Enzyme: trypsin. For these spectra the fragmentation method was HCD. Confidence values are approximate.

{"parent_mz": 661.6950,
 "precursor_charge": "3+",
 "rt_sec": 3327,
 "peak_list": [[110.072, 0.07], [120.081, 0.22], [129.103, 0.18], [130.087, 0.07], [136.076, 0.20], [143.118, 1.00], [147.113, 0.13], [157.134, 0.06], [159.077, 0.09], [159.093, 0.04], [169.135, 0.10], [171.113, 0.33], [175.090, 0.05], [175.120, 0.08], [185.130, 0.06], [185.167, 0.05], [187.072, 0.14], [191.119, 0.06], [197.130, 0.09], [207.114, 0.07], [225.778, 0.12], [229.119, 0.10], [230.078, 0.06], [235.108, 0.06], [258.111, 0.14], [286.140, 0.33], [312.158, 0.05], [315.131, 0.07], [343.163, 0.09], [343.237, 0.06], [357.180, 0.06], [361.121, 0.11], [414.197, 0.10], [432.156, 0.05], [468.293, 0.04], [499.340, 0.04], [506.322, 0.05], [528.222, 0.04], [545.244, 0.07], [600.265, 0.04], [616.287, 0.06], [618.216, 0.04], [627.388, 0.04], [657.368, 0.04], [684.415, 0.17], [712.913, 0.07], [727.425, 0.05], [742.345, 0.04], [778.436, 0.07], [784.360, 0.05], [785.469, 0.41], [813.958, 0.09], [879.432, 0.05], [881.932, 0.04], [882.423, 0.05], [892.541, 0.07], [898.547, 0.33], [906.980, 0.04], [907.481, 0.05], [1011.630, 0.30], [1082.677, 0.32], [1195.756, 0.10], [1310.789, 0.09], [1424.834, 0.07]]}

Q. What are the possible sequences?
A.
  GLDAAMNDLALITGQRPVK (99%)

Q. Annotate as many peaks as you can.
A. {"y1 +K": 147.113, "y3 +PV": 343.237, "y4 +R": 499.340, "y5 +Q": 627.388, "y6 +G": 684.415, "y7 +T": 785.469, "y8 +I": 898.547, "y9 +L": 1011.630, "y9++": 506.322, "y10 +A": 1082.677, "y11 +L": 1195.756, "y12 +D": 1310.789, "y13 +N": 1424.834, "y13++": 712.913, "y14++ +M": 778.436, "y15++ +A": 813.958, "y17++ +DA": 906.980, "b2 +GL": 171.113, "b3 +D": 286.140, "b4 +A": 357.180, "y1-H2O": 129.103, "y1-NH3": 130.087, "a2": 143.118, "LA-CO internal": 157.134, "TG internal": 159.077, "PV-CO internal": 169.135, "LA internal": 185.130, "DA internal": 187.072, "PV internal": 197.130, "LD internal": 229.119, "ND internal": 230.078, "DAA internal": 258.111, "NDL internal": 343.163, "MND internal": 361.121, "NDLA internal": 414.197, "AMND internal": 432.156, "y17++ M+1": 907.481}

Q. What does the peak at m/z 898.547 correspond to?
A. m/z: 898.547 | Ion: y8 | Description: the last 8 residues (ITGQRPVK), charge 1+

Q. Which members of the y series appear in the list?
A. y1, y3, y4, y5, y6, y7, y8, y9, y10, y11, y12, y13, y14, y15 and y17.

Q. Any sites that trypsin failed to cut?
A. No, none.

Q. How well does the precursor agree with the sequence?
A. Expected m/z 661.6946; deviation +0.6 ppm.